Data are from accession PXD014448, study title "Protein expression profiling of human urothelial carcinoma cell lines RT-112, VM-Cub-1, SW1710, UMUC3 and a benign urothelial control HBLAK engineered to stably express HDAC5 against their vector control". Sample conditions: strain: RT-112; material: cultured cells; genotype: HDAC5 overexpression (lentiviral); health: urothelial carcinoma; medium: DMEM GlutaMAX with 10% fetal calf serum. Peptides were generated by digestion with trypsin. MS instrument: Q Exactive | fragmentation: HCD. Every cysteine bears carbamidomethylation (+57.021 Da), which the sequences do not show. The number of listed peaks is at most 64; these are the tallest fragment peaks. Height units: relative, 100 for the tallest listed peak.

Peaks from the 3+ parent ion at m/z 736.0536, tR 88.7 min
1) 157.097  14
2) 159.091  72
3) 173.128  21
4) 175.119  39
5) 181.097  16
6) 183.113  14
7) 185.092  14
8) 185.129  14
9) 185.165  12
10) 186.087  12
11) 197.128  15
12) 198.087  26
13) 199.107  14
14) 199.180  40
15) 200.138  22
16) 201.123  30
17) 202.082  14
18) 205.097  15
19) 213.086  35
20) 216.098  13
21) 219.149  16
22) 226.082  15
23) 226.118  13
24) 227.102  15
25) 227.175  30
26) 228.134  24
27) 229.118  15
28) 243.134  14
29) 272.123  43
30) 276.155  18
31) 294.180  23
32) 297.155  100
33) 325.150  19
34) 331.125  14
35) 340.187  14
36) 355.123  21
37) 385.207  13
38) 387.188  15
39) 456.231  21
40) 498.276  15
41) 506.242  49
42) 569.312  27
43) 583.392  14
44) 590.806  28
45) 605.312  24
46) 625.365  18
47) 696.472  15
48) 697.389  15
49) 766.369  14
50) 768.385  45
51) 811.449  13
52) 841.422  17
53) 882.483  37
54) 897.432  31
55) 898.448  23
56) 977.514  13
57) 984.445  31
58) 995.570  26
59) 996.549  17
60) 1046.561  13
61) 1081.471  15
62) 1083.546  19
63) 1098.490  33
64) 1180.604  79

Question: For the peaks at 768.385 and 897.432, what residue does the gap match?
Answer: With a residue mass of 129.043, glutamate (E) matches the gap of 129.047.

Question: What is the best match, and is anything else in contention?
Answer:
1) GQKPTLWALLNSEYVTEEK - 99%

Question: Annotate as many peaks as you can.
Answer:
159.091: imm W
186.087: b(2)
276.155: y(2)
297.155: b(3)-NH3
331.125: int(NSE)
387.188: y(3)-H2O
506.242: y(4)
605.312: y(5)
625.365: b(6)
768.385: y(6)
811.449: b(7)
882.483: b(8)
897.432: y(7)
898.448: y(15)++
984.445: y(8)
995.570: b(9)
1081.471: y(9)-NH3
1098.490: y(9)

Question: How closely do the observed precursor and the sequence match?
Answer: The calculated m/z is 736.0512, so the error is +3.3 ppm.

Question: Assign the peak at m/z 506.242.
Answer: Peak m/z 506.242 -> y(4): the last 4 residues (TEEK), charge 1+.